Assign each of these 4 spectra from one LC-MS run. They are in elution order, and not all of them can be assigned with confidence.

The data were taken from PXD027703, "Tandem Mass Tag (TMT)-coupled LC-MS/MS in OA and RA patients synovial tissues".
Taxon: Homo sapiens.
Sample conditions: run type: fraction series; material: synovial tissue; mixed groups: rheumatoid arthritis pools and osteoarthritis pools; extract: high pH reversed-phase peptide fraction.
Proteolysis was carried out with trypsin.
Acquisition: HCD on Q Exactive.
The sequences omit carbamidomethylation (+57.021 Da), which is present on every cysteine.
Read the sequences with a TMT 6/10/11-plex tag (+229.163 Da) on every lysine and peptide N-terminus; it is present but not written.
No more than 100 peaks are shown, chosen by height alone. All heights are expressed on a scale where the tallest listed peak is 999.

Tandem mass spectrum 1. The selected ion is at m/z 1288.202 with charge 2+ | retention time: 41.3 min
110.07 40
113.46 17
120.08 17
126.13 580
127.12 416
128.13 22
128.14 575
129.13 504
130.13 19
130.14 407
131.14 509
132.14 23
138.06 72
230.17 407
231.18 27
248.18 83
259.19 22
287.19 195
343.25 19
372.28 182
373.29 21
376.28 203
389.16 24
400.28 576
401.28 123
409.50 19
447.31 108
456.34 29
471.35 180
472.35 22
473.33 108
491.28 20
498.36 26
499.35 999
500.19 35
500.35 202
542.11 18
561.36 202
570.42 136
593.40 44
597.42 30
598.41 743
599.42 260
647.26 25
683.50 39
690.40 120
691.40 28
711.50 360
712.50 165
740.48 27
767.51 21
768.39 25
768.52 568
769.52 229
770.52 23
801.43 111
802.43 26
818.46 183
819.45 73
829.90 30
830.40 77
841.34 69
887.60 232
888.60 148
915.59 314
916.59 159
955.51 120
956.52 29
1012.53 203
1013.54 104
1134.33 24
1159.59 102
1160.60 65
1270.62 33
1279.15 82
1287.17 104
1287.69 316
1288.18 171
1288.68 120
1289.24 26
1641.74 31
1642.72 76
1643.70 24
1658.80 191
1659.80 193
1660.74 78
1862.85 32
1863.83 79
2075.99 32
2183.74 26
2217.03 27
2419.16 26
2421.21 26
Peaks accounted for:
  376.28 y1 +K
  447.31 y2 +A
  561.36 y3 +N
  690.40 y4 +E
  818.46 y5 +Q
  955.51 y6 +H
  1012.53 y7 +G
  1658.80 y12
  829.90 y12 2+
  287.19 b1 +G
  400.28 b2 +L
  499.35 b3 +V
  598.41 b4 +V
  711.50 b5 +L
  768.52 b6 +G
  915.59 b7 +F
  801.43 y5-NH3
  259.19 a1
  372.28 a2
  471.35 a3
  570.42 a4
  683.50 a5
  500.19 internal PCNQ
  647.26 internal PCNQF
  110.07 immonium H
  120.08 immonium F
  230.17 tag ion
  126.13 tag reporter
  127.12 tag reporter
  128.13 tag reporter
  128.14 tag reporter
  129.13 tag reporter
  130.13 tag reporter
  130.14 tag reporter
  131.14 tag reporter
  132.14 tag reporter iso1
  231.18 tag ion iso1
  373.29 a2 iso1
  401.28 b2 iso1
  472.35 a3 iso1
  500.35 b3 iso1
  599.42 b4 iso1
  691.40 y4 iso1
  712.50 b5 iso1
  769.52 b6 iso1
  770.52 b6 iso2
  802.43 y5-NH3 iso1
  830.40 y12 2+ iso1
  916.59 b7 iso1
  956.52 y6 iso1
  1013.54 y7 iso1
  1659.80 y12 iso1
Ranked matches:
#1 GLVVLGFPCNQFGHQENAK at M+2 (prob. 90%)
Matched intensity: 81% | Bond coverage: 14 of 18 | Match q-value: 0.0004 | Observed mass: 2574.389 Da (M+2 peak)

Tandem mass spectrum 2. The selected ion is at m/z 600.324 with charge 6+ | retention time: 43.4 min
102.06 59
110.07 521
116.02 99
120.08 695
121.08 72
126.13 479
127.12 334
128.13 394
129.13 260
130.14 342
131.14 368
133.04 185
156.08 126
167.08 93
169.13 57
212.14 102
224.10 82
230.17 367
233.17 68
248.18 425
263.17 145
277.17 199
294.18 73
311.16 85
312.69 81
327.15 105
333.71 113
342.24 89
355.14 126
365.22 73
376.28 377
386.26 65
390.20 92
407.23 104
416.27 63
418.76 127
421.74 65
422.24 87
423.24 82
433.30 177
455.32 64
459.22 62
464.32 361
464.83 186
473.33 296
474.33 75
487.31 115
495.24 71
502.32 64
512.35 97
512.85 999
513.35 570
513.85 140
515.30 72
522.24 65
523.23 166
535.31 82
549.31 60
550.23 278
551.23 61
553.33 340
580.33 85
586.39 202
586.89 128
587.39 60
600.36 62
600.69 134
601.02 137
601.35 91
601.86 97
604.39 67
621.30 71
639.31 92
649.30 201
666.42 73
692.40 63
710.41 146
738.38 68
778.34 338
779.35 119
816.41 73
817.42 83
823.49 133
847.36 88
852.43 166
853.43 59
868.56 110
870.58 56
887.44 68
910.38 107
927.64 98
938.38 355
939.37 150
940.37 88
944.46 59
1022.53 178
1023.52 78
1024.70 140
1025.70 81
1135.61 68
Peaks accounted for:
  376.28 y1 +K
  473.33 y2 +P
  927.64 y4 +PK
  464.32 y4 2+
  1024.70 y5 +P
  512.85 y5 2+
  342.24 y5 3+
  390.20 b1 +C
  550.23 b2 +C
  649.30 b3 +V
  778.34 b4 +E
  938.38 b5 +C
  455.32 y2-H2O
  522.24 a2
  621.30 a3
  910.38 a5
  294.18 internal PPV
  355.14 internal CPP
  365.22 internal APPV
  422.24 internal PPVAG
  523.23 internal PPCPA
  102.06 immonium E
  120.08 immonium F
  133.04 immonium C(cam)
  230.17 tag ion
  126.13 tag reporter
  127.12 tag reporter
  128.13 tag reporter
  129.13 tag reporter
  130.14 tag reporter
  131.14 tag reporter
  121.08 immonium F iso1
  464.83 y4 2+ iso1
  474.33 y2 iso1
  513.35 y5 2+ iso1
  513.85 y5 2+ iso2
  551.23 b2 iso1
  779.35 b4 iso1
  939.37 b5 iso1
  940.37 b5 iso2
  1025.70 y5 iso1
Ranked matches:
#1 CCVECPPCPAPPVAGPSVFLFPPKPK at M+1 (prob. 90%)
Matched intensity: 59% | Bond coverage: 9 of 25 | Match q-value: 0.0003 | Observed mass: 3595.900 Da (M+1 peak)

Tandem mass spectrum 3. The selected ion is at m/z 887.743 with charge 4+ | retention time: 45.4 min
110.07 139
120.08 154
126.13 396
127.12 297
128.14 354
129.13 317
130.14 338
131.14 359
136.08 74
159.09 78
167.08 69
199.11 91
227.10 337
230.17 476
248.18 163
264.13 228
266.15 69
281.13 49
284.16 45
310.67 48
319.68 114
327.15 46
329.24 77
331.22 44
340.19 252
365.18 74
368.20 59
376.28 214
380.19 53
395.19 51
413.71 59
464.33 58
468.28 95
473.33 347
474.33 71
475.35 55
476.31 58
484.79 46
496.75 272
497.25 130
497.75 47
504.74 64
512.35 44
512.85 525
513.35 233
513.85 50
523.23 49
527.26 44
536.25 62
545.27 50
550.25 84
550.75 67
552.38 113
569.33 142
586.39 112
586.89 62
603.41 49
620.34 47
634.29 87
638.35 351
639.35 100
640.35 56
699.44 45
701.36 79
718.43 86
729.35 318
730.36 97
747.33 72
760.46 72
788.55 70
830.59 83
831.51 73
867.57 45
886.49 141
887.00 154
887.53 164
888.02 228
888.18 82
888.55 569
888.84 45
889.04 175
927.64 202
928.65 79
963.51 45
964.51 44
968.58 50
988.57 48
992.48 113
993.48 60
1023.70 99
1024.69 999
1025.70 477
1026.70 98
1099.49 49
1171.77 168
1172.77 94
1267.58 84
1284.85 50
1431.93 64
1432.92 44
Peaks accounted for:
  376.28 y1 +K
  473.33 y2 +P
  830.59 y3 +K
  927.64 y4 +P
  464.33 y4 2+
  1024.69 y5 +P
  512.85 y5 2+
  1171.77 y6 +F
  586.39 y6 2+
  1284.85 y7 +L
  1431.93 y8 +F
  331.22 b1 +T
  468.28 b2 +H
  569.33 b3 +T
  729.35 b4 +C
  365.18 b4 2+
  413.71 b5 2+ +P
  1099.49 b7 +P(ox)C
  550.25 b7 2+
  1267.58 b9 +PA
  634.29 b9 2+
  747.33 b11 2+ +PE
  701.36 a4
  199.11 internal PE-CO
  227.10 internal PE
  266.15 internal PAP
  284.16 internal PSV
  340.19 internal PEL
  395.19 internal PAPE
  699.44 internal FPPK
  110.07 immonium H
  120.08 immonium F
  230.17 tag ion
  126.13 tag reporter
  127.12 tag reporter
  128.14 tag reporter
  129.13 tag reporter
  130.14 tag reporter
  131.14 tag reporter
  474.33 y2 iso1
  513.35 y5 2+ iso1
  513.85 y5 2+ iso2
  550.75 b7 2+ iso1
  586.89 y6 2+ iso1
  730.36 b4 iso1
  928.65 y4 iso1
  1025.70 y5 iso1
  1026.70 y5 iso2
  1172.77 y6 iso1
  1432.92 y8 iso1
Ranked matches:
#1 THTCPP(ox)CPAPELLGGPSVFLFPPKPK (prob. 65%)
#2 THTCP(ox)PCPAPELLGGPSVFLFPPKPK (prob. 5%)
These differ only in where the modification sits.
Observed mass: 3546.943 Da

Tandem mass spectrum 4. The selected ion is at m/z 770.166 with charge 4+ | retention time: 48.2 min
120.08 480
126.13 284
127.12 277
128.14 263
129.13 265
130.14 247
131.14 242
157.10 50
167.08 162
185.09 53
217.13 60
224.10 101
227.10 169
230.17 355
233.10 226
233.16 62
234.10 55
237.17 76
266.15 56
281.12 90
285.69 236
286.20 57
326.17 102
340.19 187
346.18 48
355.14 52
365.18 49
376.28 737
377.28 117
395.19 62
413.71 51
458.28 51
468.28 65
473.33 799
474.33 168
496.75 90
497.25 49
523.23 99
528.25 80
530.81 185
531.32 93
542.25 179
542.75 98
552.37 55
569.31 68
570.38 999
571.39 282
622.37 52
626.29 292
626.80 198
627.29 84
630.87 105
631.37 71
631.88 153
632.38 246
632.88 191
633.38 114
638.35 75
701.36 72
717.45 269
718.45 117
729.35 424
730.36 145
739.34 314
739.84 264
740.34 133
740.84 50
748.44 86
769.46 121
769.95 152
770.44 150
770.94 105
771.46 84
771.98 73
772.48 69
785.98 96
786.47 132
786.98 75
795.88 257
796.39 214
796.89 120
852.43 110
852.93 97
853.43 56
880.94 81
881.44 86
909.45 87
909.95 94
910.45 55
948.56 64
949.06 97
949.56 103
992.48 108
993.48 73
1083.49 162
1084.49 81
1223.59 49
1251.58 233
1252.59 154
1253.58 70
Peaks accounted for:
  376.28 y1 +K
  473.33 y2 +P
  237.17 y2 2+
  570.38 y3 +P
  285.69 y3 2+
  717.45 y4 +F
  468.28 b2 +TH
  729.35 b4 +TC
  365.18 b4 2+
  413.71 b5 2+ +P
  1083.49 b7 +PC
  542.25 b7 2+
  1251.58 b9 +PA
  626.29 b9 2+
  739.34 b11 2+ +PE
  795.88 b12 2+ +L
  852.43 b13 2+ +L
  880.94 b14 2+ +G
  909.45 b15 2+ +G
  552.37 y3-H2O
  622.37 y9-NH3 2+
  992.48 b17-H2O 2+
  701.36 a4
  1223.59 a9
  157.10 internal PS-CO
  167.08 internal PS-H2O
  185.09 internal PS
  227.10 internal PE
  266.15 internal PAP
  340.19 internal PEL
  355.14 internal CPP
  395.19 internal PAPE
  523.23 internal PPCPA
  120.08 immonium F
  230.17 tag ion
  126.13 tag reporter
  127.12 tag reporter
  128.14 tag reporter
  129.13 tag reporter
  130.14 tag reporter
  131.14 tag reporter
  286.20 y3 2+ iso1
  377.28 y1 iso1
  474.33 y2 iso1
  542.75 b7 2+ iso1
  571.39 y3 iso1
  626.80 b9 2+ iso1
  627.29 b9 2+ iso2
  718.45 y4 iso1
  730.36 b4 iso1
  739.84 b11 2+ iso1
  740.34 b11 2+ iso2
  740.84 b11 2+ iso3
  796.39 b12 2+ iso1
  796.89 b12 2+ iso2
  852.93 b13 2+ iso1
  853.43 b13 2+ iso2
  881.44 b14 2+ iso1
  909.95 b15 2+ iso1
  910.45 b15 2+ iso2
  1084.49 b7 iso1
  1252.59 b9 iso1
  1253.58 b9 iso2
Ranked matches:
#1 THTCPPCPAPELLGGPSVFLFPPK (prob. 99%)
Matched intensity: 76% | Bond coverage: 14 of 23 | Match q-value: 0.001 | Observed mass: 3076.635 Da